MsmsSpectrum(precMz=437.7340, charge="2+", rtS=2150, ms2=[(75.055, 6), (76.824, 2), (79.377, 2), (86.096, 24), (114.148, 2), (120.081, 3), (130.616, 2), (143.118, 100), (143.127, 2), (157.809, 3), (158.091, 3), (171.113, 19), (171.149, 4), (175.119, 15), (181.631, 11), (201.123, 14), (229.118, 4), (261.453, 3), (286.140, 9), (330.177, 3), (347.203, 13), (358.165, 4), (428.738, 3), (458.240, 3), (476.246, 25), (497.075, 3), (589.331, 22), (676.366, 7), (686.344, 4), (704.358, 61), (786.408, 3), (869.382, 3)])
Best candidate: GIDLETAR [confident]
Chemical formula: C36H63N11O14
Precursor error: -2.5 ppm
Intensity explained: 84%
Bond coverage: 5 of 7
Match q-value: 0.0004
Order taken from the database: G1-I2, T6-A7
Fragment annotation: 175.119 (y(1)) | 347.203 (y(3)) | 476.246 (y(4)) | 589.331 (y(5)) | 704.358 (y(6)) | 171.113 (b(2)) | 286.140 (b(3)) | 158.091 (y(1)-NH3) | 330.177 (y(3)-NH3) | 458.240 (y(4)-H2O) | 686.344 (y(6)-H2O) | 143.118 (a(2)) | 201.123 (int(ID-CO)) | 229.118 (int(ID)) | 86.096 (imm L/I)

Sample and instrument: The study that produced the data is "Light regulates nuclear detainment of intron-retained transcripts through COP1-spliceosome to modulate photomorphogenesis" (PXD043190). The specimen is from Arabidopsis thaliana. Sample conditions: genotype: DCS2 overexpression (YFP tag); treatment: immunoprecipitation bait DCS2 (YFP tag). Enzymatic digestion was performed using trypsin. Instrument used: Orbitrap Fusion. Fragmentation used: HCD.